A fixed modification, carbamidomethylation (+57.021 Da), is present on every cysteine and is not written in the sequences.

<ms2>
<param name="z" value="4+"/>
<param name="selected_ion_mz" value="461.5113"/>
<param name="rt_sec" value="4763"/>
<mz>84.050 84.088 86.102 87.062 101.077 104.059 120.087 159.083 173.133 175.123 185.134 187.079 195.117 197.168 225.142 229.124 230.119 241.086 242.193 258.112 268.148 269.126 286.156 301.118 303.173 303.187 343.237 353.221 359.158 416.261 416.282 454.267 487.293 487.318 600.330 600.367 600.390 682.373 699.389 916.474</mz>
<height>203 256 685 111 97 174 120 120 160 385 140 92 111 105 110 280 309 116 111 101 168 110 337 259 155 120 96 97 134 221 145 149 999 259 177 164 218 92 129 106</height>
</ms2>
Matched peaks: 175.123 y1 | 303.173 y2 | 416.261 y3 | 487.293 y4 | 600.390 y5 | 916.474 y8 | 242.193 b2 | 343.237 b3 | 600.330 b5 | 699.389 b6 | 286.156 y2-NH3 | 454.267 b4-NH3 | 682.373 b6-NH3 | 258.112 int(QE) | 359.158 int(TQE)
Putative peptide: KLTQEVIDANMLAIQR
P(correct): 0.99
Not ruled out: none
Modifications: none | Matched intensity: 43% | Precursor neutral mass: 1842.016 Da | Order taken from the database: K1-L2, Q4-E5, I7-D8, A9-M11

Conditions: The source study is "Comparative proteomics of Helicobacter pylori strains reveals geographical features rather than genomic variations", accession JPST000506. Conditions of this sample: organism: Helicobacter pylori. Cleavage enzyme: trypsin.